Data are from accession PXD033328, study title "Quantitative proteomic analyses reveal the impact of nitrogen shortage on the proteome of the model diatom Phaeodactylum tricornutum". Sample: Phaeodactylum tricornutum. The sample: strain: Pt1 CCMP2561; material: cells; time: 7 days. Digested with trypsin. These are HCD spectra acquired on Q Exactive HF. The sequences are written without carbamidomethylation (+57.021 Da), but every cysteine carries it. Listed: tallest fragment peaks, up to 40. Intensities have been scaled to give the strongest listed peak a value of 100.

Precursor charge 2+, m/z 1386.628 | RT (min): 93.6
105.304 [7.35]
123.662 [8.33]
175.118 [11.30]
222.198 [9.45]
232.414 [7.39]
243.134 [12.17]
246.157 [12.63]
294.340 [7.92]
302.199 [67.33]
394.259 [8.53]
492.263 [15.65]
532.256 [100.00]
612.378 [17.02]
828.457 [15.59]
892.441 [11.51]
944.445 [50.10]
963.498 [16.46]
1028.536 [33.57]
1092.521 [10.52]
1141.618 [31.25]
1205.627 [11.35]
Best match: IENQEGM(+15.99)DNYDEILEATDAIM(+15.99)VAR [high, 90%]
Modifications: oxidation on M7 and oxidation on M21; Monoisotopic mass: 2771.2266 Da; Matched intensity: 39%; Observed mass: 2771.241 Da
What each peak is: {"175.118": "y_1", "243.134": "b_2", "246.157": "y_2", "492.263": "y_4", "828.457": "y_8-CH4SO", "892.441": "y_8", "963.498": "y_9", "1028.536": "y_10-CH4SO", "1092.521": "y_10", "1141.618": "y_11-CH4SO", "1205.627": "y_11"}